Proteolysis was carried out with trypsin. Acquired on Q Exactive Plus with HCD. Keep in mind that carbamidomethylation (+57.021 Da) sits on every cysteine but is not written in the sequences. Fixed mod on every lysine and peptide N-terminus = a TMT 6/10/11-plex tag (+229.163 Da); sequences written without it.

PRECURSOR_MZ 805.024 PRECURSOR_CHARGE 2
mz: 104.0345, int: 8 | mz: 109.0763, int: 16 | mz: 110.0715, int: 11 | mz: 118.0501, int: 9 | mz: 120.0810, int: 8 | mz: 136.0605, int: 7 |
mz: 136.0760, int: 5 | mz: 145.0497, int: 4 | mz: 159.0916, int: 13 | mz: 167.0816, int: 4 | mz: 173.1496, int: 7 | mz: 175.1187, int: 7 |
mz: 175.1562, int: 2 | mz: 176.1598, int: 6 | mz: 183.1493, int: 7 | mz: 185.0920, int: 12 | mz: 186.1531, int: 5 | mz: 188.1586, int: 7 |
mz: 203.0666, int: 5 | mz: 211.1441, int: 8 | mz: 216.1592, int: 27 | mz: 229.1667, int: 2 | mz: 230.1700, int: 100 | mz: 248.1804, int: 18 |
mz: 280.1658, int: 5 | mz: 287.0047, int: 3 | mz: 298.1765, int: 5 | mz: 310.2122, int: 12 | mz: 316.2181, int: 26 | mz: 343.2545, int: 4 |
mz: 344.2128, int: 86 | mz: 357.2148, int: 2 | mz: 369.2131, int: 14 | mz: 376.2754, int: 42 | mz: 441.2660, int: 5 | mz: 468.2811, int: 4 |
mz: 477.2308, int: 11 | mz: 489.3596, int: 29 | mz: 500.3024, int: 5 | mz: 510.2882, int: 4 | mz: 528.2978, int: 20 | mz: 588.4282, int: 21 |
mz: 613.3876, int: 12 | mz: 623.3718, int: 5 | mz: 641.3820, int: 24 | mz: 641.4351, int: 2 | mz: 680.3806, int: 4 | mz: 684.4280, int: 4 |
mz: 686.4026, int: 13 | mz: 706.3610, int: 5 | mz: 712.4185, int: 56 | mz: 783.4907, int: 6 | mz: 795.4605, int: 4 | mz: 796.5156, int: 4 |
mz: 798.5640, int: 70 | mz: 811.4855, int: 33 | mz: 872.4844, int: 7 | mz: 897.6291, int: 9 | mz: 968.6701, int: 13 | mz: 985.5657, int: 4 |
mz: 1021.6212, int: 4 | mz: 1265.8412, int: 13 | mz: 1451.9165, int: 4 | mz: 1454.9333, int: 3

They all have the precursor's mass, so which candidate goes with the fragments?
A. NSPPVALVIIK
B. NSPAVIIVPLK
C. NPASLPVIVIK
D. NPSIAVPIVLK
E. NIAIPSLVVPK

Answer: D, NPSIAVPIVLK.

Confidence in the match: high, 99%
Assigned peaks: 376.28 is y1; 489.36 is y2; 588.43 is y3; 798.56 is y5; 897.63 is y6; 968.67 is y7; 1265.84 is y10; 344.21 is b1; 441.27 is b2; 528.30 is b3; 641.38 is b4; 712.42 is b5; 811.49 is b6; 1021.62 is b8; 510.29 is b3-H2O; 623.37 is b4-H2O; 316.22 is a1; 500.30 is a3; 613.39 is a4; 684.43 is a5; 783.49 is a6; 796.52 is prec-NH3++; 167.08 is int PS-H2O; 183.15 is int PI-CO; 185.09 is int PS; 211.14 is int PI; 280.17 is int PSI-H2O; 298.18 is int PSI; 310.21 is int VPI; 369.21 is int PSIA; 468.28 is int PSIAV; 230.17 is intact tag